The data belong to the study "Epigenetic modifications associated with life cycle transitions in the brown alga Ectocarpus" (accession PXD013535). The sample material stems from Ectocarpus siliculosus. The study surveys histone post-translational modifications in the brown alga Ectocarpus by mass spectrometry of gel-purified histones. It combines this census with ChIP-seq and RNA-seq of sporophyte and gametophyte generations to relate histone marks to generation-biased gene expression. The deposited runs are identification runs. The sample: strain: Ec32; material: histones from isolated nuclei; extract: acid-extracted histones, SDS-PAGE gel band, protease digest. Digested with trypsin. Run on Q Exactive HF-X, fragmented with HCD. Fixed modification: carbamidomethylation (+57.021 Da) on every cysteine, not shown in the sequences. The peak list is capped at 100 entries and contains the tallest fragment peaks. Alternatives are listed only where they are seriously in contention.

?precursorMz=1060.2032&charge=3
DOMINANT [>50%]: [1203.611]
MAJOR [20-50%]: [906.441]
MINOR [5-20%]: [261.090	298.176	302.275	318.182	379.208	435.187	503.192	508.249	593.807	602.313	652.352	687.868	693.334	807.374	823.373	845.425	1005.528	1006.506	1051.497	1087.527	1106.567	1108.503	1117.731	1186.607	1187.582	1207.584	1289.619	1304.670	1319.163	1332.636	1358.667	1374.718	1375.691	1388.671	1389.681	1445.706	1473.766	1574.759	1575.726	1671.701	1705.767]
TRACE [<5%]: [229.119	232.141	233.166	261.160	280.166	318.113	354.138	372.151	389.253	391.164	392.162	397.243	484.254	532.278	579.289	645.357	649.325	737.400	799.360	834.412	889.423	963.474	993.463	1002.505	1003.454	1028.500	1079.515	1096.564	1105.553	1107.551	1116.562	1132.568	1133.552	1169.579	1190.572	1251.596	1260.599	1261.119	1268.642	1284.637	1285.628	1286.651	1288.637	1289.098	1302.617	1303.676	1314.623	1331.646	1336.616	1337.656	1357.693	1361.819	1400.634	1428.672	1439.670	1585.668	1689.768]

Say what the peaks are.
y3 = 379.208; y4 = 508.249; y5 = 579.289; y6 = 693.334; y7 = 807.374; y8 = 906.441; y9 = 1005.528; y10 = 1106.567; y11 = 1203.611; y11^2 = 602.313; y12 = 1331.646; y13 = 1388.671; y14 = 1445.706; y15 = 1574.759; y16 = 1705.767; b2 = 261.160; b3 = 318.182; b5 = 532.278; b6 = 645.357; b11 = 1105.553; b13 = 1303.676; b14 = 1374.718; b15 = 1473.766; y8-NH3 = 889.423; y11-NH3^2 = 593.807; y12-NH3 = 1314.623; y14-NH3 = 1428.672; y20-H2O^2 = 1028.500; b11-H2O = 1087.527; b12-H2O = 1186.607; b12-NH3 = 1187.582; b13-NH3 = 1286.651; b14-NH3 = 1357.693; a2 = 233.166; DL internal = 229.119; ME internal = 261.090; PTV-H2O internal = 280.166; PTV internal = 298.176; MEG internal = 318.113; EGGQ internal = 372.151; PTVV internal = 397.243; b13 M+1 = 1304.670; y13 M+1 = 1389.681

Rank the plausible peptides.
IFGVDLGTTNSVVAVMEGGQPTVVNNAEGFR (confidence 99%)